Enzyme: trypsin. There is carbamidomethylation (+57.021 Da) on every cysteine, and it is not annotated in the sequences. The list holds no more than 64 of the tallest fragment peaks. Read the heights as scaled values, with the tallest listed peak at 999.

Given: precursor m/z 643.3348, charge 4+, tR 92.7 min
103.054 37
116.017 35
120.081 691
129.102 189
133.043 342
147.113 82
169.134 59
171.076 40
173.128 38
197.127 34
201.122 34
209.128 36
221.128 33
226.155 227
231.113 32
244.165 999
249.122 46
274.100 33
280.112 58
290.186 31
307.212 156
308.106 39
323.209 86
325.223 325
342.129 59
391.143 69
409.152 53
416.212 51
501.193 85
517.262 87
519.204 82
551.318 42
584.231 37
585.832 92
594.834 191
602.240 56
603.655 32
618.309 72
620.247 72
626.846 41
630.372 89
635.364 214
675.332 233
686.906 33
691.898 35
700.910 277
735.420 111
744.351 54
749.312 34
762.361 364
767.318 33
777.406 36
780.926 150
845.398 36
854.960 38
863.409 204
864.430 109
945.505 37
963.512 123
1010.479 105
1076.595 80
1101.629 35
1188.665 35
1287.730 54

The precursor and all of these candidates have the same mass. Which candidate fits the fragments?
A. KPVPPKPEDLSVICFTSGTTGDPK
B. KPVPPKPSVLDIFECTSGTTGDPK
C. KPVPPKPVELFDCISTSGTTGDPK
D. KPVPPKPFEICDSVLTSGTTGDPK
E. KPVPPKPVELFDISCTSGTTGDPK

The answer is A, KPVPPKPEDLSVICFTSGTTGDPK.

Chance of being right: 0.99
Peak labels: 147.113 y1 +K, 244.165 y2 +P, 416.212 y4 +GD, 517.262 y5 +T, 618.309 y6 +T, 675.332 y7 +G, 762.361 y8 +S, 863.409 y9 +T, 1010.479 y10 +F, 226.155 b2 +KP, 325.223 b3 +V, 1101.629 b10, 551.318 b10(2+), 1188.665 b11 +S, 594.834 b11(2+), 1287.730 b12 +V, 700.910 b13(2+) +I, 780.926 b14(2+) +C, 603.655 b16(3+) +FT, 129.102 y1-H2O, 744.351 y8-H2O, 845.398 y9-H2O, 209.128 b2-NH3, 307.212 b3-H2O, 585.832 b11-H2O(2+), 635.364 b12-H2O(2+), 691.898 b13-H2O(2+), 169.134 int. PV-CO, 173.128 int. LS-CO, 197.127 int. PV, 201.122 int. LS, 221.128 int. FT-CO, 231.113 int. FT-H2O, 249.122 int. FT, 280.112 int. CF-CO, 308.106 int. CF, 323.209 int. PPK, 342.129 int. PED, 391.143 int. CFT-H2O, 409.152 int. CFT, 120.081 imm. F, 133.043 imm. C(cam)